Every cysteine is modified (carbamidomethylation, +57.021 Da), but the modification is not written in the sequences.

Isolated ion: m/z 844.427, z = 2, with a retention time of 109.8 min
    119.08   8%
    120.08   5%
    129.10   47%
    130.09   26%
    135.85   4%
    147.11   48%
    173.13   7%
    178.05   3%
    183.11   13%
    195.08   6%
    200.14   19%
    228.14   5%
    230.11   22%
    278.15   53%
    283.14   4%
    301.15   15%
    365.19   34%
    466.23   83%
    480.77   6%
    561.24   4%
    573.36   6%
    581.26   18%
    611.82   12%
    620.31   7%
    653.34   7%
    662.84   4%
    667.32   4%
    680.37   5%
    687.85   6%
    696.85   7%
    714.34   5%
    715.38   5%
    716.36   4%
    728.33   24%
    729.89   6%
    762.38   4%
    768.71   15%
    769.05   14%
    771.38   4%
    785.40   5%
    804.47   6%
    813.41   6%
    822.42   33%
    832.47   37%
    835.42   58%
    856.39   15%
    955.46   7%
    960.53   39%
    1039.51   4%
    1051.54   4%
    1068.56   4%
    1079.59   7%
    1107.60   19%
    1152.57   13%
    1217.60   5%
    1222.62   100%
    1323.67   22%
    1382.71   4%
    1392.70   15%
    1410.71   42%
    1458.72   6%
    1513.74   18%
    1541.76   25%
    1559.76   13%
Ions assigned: y(1)+ +K (147.11), y(2)+ +M (278.15), y(3)+ +S (365.19), y(4)+ +T (466.23), y(5)+ +D (581.26), y(6)+ +F (728.33), y(7)+ +Q (856.39), y(8)+ +V (955.46), y(9)+ +L (1068.56), y(12)+ +AYR (1458.72), y(12)++ (729.89), b(2)+ +TQ (230.11), b(3)+ +A (301.15), b(5)+ +YR (620.31), b(7)+ +LV (832.47), b(8)+ +Q (960.53), b(8)++ (480.77), b(9)+ +F (1107.60), b(10)+ +D (1222.62), b(10)++ (611.82), b(11)+ +T (1323.67), b(12)+ +S (1410.71), b(13)+ +M (1541.76), b(13)++ (771.38), y(1)-H2O+ (129.10), y(1)-NH3+ (130.09), y(13)-NH3++ (785.40), b(3)-H2O+ (283.14), b(6)-H2O+ (715.38), b(11)-H2O++ (653.34), b(12)-H2O+ (1392.70), b(12)-H2O++ (696.85), b(13)-H2O++ (762.38), a(7)+ (804.47), a(12)+ (1382.71), a(13)+ (1513.74), precursor-H2O++ (835.42), VQ-CO internal (200.14), VQ internal (228.14), imm. F (120.08)
Proposed peptide: TQAYRLVQFDTSMK [very high]
Modifications: none
Formula: C74H118N20O23S
Theoretical neutral mass: 1686.8399 Da
From protein: Mitochondrial amidoxime reducing component 2 (Mtarc2, Q922Q1)
Taxon: Mus musculus
Measured neutral mass: 1686.839 Da
Residues the ladder does not order: T1-Q2, Y4-R5

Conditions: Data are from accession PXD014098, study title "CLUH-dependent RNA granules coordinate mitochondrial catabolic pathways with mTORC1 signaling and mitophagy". The analysed material came from Mus musculus. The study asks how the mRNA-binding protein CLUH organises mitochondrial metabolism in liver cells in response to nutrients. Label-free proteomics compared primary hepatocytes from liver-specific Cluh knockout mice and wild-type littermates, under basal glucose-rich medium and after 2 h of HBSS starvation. Sample details: material: primary hepatocytes; genotype: liver-specific Cluh knockout. enzyme=trypsin. Instrument = Q Exactive; fragmentation = HCD.